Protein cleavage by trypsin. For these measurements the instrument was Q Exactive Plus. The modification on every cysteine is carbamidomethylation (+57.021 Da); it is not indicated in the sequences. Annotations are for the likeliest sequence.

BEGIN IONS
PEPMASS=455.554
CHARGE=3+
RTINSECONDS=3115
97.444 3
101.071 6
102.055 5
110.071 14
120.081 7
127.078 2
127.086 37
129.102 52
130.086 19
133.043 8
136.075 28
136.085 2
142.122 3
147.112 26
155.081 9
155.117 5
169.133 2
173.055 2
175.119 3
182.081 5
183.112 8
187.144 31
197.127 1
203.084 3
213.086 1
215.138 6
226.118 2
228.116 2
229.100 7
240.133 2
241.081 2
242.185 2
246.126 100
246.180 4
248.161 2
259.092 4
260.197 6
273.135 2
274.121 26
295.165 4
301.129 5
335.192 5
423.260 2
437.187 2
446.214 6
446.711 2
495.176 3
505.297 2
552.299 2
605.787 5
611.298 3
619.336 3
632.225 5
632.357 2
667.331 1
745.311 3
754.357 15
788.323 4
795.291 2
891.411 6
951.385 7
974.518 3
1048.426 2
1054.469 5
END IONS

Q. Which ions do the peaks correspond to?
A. 147.112: y1, 260.197: y2, 423.260: y3, 552.299: y4, 667.331: y5, 754.357: y6, 891.411: y7, 446.214: y7++, 1054.469: y8, 605.787: y10++, 155.081: b2, 611.298: b6, 129.102: y1-H2O, 130.086: y1-NH3, 242.185: y2-H2O, 127.086: a2, 102.055: imm E, 110.071: imm H, 136.075: imm Y

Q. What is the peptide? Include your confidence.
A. GPGVYHSDEYIK, probability 99%

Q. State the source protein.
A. Osmiophilic body protein G377 (PBANKA_1463000, A0A509B231), residues 2075 to 2086.

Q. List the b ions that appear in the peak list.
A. b2 and b6.

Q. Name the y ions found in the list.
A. y1, y2, y3, y4, y5, y6, y7, y8 and y10.

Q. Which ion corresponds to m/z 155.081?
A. m/z 155.081, ion b2, the first 2 residues (GP), charge 1+.